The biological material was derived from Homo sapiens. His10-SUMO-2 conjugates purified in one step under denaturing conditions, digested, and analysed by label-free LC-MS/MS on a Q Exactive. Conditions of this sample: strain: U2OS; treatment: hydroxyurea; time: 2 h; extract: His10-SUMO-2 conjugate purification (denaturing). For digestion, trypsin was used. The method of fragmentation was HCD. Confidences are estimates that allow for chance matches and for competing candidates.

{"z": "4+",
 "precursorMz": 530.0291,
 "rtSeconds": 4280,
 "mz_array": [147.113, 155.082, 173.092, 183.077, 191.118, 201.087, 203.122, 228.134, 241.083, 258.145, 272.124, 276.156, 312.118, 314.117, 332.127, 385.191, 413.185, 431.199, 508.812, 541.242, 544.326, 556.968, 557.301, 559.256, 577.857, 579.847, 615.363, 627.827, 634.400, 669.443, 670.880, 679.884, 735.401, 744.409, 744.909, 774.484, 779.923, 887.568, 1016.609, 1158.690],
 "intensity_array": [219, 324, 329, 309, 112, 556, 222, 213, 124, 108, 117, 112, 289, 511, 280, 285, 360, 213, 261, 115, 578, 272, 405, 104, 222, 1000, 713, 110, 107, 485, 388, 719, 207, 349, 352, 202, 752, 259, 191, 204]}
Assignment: EAMVQAEEAAAEITRKLEK
Probability correct: 0.99
Monoisotopic mass: 2116.0834 Da
Precursor mass error: +1.8 ppm
Explained intensity: 77%
Source protein: Nucleolar protein 56 (NOP56, O00567)
Position in protein: 423-441
Precursor neutral mass: 2116.087 Da
Stretches of unproven order: E1-A2, T14-L17
Explained peaks: 579.847 is y10²⁺; 779.923 is y14²⁺; 679.884 is y12²⁺; 615.363 is y11²⁺; 544.326 is y9²⁺; 201.087 is b2; 314.117 is b3-H2O; 670.880 is y12-H2O²⁺; 413.185 is b4-H2O; 744.909 is y13²⁺ M+1; 744.409 is y13²⁺; 173.092 is a2; 183.077 is b2-H2O; 332.127 is b3; 508.812 is y8²⁺; 887.568 is y7; 147.113 is y1; 431.199 is b4; 228.134 is int VQ; 735.401 is y13-H2O²⁺; 1158.690 is y10; 774.484 is y6; 1016.609 is y8; 272.124 is int EAA; 541.242 is b5-H2O; 276.156 is y2; 258.145 is y2-H2O; 559.256 is b5